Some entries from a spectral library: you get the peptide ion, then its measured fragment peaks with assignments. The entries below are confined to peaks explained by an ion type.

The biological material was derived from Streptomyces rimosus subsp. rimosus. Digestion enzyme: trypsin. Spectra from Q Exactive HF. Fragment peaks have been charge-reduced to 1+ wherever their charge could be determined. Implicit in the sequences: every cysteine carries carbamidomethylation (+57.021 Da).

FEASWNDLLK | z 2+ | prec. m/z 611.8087
86.097;17 = imm(L/I)
102.056;9 = imm(E)
120.081;100 = imm(F)
129.103;6 = y1-H2O
130.087;3 = y1-NH3
147.113;9 = y1
159.077;3 = int AS
159.092;7 = imm(W)
230.079;2 = int ND
249.124;60 = a2
260.198;4 = y2
274.120;3 = int SW
277.119;38 = b2
343.161;4 = int NDL
348.157;3 = b3
373.282;5 = y3
416.161;3 = int WND
488.313;2 = y4
503.190;4 = int SWND
602.351;7 = y5
788.434;8 = y6
875.463;14 = y7
946.503;33 = y8
1057.536;3 = y9-H2O
1075.542;4 = y9
Posterior probability: 0.99

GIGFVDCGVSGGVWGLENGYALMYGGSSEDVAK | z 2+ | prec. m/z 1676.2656
317.129;7 = int CGV
317.219;14 = y3
347.208;14 = a4
375.203;9 = b4
432.157;7 = int VDCG
432.246;18 = y4
446.277;10 = a5
474.275;6 = b5
561.293;10 = y5
571.291;6 = b6-H2O
589.298;8 = b6
648.322;18 = y6
749.326;9 = b7
792.372;31 = y8
806.352;10 = b8
831.378;10 = y16++
849.396;100 = y9
877.422;9 = a9
887.404;15 = b9-H2O
905.418;16 = b9
992.448;7 = b10
994.449;9 = y10-H2O
1012.459;96 = y10
1088.483;8 = b12-H2O
1106.496;10 = b12
1143.501;89 = y11
1177.566;7 = a13
1187.555;13 = b13-H2O
1205.566;14 = b13
1256.585;59 = y12
1327.624;61 = y13
1391.643;13 = b14
1490.690;18 = y14
1547.708;64 = y15
1661.746;54 = y16
1773.780;9 = y17-NH3
1790.793;40 = y17
1903.884;12 = y18
2128.976;6 = y20-H2O
2246.057;6 = y21
2303.071;12 = y22
2360.094;28 = y23
2447.114;57 = y24
2603.200;9 = y26
2878.249;8 = y28
Posterior probability: 0.99

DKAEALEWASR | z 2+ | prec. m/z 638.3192
102.056;6 = imm(E)
141.067;5 = int AS-H2O
158.093;7 = y1-NH3
159.077;4 = int AS
159.093;5 = imm(W)
173.093;6 = int AE-CO
175.120;34 = y1
185.130;5 = int AL
201.087;7 = int AE
226.119;41 = b2-H2O
227.104;5 = b2-NH3
244.130;22 = b2
249.125;6 = b5-H2O++
262.151;5 = y2
297.157;15 = b3-H2O
315.169;17 = b3
333.192;4 = y3
444.215;7 = b4
519.270;27 = y4
648.314;24 = y5
761.397;34 = y6
832.436;52 = y7
943.473;7 = y8-H2O
961.478;68 = y8
1032.515;100 = y9
1160.617;5 = y10
Posterior probability: 0.99

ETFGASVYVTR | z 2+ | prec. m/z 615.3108
102.056;12 = a1
120.081;100 = imm(F)
136.076;11 = imm(Y)
175.120;37 = y1
203.103;17 = a2
213.088;23 = b2-H2O
231.098;12 = b2
276.170;12 = y2
360.158;22 = b3-H2O
375.237;10 = y3
417.178;25 = b4-H2O
538.301;40 = y4
637.370;27 = y5
724.402;80 = y6
795.439;35 = y7
852.461;90 = y8
999.529;49 = y9
Posterior probability: 0.99

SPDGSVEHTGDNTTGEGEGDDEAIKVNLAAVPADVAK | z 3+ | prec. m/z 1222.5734
284.125;19 = int PAD
317.219;11 = y3
370.210;5 = int NLAA
383.194;12 = int VPAD
432.246;6 = y4
454.230;9 = int PADVA
469.279;4 = y10-NH3++
600.337;100 = y6
672.286;7 = b7
699.405;14 = y7
770.444;15 = y8
809.348;12 = b8
841.480;24 = y9
910.386;6 = b9
954.563;10 = y10
1068.609;31 = y11
1082.440;15 = b11
1167.682;26 = y12
1196.495;5 = b12
1295.775;36 = y13
1380.585;6 = b14-H2O
1533.711;7 = b31++
1584.642;16 = b16
1608.933;8 = y16
1723.970;8 = y17
1770.717;4 = b18
1771.733;5 = b18 13C
1942.756;8 = b20
2057.802;5 = b21
2082.070;8 = y21
2168.815;4 = b22-H2O
2186.826;10 = b22
2239.862;9 = b23-H2O
2257.861;9 = b23
2268.153;7 = y23
2370.953;15 = b24
2580.106;9 = b26-H2O
2584.309;5 = y26
2598.117;17 = b26
2712.157;13 = b27
2756.328;9 = y28
2857.385;9 = y29
2994.443;11 = y30
3049.378;12 = b31-NH3
3066.378;30 = b31
3481.644;8 = y35
3665.721;89 = prec
Posterior probability: 0.99